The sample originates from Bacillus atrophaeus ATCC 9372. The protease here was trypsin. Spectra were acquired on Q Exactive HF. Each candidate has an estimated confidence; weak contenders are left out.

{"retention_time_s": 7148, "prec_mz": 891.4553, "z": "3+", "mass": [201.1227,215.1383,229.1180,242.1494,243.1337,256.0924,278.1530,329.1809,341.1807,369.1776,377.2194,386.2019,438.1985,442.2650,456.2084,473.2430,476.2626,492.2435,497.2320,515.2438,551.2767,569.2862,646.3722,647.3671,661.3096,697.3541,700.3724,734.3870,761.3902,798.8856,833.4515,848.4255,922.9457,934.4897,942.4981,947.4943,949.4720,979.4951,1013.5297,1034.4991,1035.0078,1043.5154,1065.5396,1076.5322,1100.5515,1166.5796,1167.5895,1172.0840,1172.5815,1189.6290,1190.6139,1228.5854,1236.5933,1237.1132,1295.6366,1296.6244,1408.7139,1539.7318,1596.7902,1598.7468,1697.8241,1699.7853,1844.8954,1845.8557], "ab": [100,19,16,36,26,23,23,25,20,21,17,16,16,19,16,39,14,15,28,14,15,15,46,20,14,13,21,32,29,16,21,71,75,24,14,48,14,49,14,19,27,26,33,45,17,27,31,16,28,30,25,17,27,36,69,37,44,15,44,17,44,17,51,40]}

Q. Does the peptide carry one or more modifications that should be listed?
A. No, there is none to report.

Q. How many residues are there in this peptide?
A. It has 24 residues.

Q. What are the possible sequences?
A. TVEGSLQIFTGMIETMTVNKDVMK, probable

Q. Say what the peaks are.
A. b2 (201.1227); int(IE-CO) (215.1383); int(VE) (229.1180); int(LQ) (242.1494); int(IE) (243.1337); y2 (278.1530); int(SLQ) (329.1809); b4-H2O (369.1776); y3 (377.2194); int(GSLQ) (386.2019); int(SLQI) (442.2650); b5-H2O (456.2084); y4 (492.2435); b6-H2O (569.2862); b7-H2O (697.3541); y6 (734.3870); y13-H2O++ (761.3902); y14++ (798.8856); y7 (833.4515); y16++ (922.9457); y8 (934.4897); y17++ (979.4951); y18-H2O++ (1034.4991); y18-NH3++ (1035.0078); y18++ (1043.5154); y9 (1065.5396); y10 (1166.5796); y10 isotope (1167.5895); y21++ (1172.0840); y21++ isotope (1172.5815); y22++ (1236.5933); y11 (1295.6366); y12 (1408.7139); y13 (1539.7318); y14 (1596.7902); y15 (1697.8241); y16 (1844.8954)

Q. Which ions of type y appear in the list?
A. y2, y3, y4, y6, y7, y8, y9, y10, y11, y12, y13, y14, y15, y16, y17, y18, y21 and y22.

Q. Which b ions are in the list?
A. b2.

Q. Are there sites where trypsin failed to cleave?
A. Yes, 1: after K20.